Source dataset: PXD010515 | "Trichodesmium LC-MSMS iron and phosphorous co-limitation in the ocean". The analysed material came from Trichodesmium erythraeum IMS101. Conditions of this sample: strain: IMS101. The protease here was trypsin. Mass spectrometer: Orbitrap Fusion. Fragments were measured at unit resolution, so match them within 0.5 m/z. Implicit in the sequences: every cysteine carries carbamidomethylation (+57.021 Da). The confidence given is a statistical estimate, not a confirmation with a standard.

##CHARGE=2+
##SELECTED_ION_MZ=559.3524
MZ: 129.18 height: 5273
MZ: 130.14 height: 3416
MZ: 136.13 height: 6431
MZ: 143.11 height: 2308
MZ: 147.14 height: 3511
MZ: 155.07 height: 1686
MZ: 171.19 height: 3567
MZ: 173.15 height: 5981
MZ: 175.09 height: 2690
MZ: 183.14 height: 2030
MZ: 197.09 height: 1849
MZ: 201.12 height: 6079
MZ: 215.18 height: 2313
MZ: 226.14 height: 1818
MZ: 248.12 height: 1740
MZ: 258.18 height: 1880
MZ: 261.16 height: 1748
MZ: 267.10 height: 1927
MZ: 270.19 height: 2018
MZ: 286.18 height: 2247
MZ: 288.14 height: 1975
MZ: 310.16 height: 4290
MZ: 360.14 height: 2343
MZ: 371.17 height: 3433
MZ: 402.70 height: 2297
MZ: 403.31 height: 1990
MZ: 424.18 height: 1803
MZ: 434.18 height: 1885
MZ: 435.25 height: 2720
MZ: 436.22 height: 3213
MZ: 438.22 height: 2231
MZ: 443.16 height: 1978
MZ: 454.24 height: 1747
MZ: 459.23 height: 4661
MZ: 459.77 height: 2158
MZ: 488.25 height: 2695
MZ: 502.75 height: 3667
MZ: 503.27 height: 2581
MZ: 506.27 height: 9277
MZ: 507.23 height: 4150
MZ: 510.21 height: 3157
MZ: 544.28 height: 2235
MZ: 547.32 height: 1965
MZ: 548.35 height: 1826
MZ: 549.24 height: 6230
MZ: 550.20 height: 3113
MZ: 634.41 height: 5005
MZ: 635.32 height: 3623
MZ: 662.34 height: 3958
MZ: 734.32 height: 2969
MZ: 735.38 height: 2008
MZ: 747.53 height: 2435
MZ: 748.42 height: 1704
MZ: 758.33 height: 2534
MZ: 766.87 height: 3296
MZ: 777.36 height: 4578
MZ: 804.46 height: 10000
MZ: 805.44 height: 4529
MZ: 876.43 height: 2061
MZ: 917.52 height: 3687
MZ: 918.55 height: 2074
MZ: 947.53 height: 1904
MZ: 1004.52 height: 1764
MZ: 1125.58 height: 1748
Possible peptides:
1. LSLGIKPVYK	99%
Modifications: none | Molecular formula: C54H92N12O13 | Precursor mass error: -0.4 ppm | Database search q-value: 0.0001 | Neutral mass: 1116.690 Da | Order not shown by the fragments: P7-V8
Peak identities: y(1) = 147.14, y(2) = 310.16, y(4) = 506.27, y(5) = 634.41, y(6) = 747.53, y(7) = 804.46, y(7)^2+ = 402.70, y(8) = 917.52, y(8)^2+ = 459.23, y(9) = 1004.52, y(9)^2+ = 502.75, b(2) = 201.12, b(4) = 371.17, y(4)-H2O = 488.25, b(2)-H2O = 183.14, a(2) = 173.15, a(3) = 286.18, immonium Y = 136.13, y(4) isotope = 507.23, y(7) isotope = 805.44, y(8) isotope = 918.55